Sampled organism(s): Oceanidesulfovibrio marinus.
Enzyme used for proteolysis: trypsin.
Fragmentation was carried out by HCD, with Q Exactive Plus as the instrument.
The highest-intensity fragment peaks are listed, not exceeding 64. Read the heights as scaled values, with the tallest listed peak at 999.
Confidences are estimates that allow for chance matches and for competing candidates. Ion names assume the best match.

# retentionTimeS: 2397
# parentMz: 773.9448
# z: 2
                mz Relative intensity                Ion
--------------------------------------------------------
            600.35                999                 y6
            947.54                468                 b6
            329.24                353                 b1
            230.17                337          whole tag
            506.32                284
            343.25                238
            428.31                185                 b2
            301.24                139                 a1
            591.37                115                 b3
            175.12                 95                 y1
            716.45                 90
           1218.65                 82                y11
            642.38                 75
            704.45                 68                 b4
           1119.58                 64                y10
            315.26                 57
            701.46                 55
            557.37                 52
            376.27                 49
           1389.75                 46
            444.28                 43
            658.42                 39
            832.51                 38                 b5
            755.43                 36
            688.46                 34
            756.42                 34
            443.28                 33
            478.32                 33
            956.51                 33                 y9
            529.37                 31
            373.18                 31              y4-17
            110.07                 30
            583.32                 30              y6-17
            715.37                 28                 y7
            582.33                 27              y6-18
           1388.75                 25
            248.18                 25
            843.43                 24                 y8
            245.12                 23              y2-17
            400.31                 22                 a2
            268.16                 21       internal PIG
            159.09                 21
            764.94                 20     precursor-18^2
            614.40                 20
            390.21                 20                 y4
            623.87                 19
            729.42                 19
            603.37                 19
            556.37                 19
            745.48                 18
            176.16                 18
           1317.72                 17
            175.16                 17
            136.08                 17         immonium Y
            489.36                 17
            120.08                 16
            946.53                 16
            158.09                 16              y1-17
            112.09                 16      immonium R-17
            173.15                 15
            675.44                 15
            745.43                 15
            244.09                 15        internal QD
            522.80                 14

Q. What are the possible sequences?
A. (+229.16)-VVYLQDPIGASR
Confidence: 99%

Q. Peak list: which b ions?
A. b1, b2, b3, b4, b5 and b6.

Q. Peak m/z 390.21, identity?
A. m/z 390.21 represents y4, namely the last 4 residues (GASR), charge 1+.

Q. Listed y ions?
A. y1, y4, y6, y7, y8, y9, y10 and y11.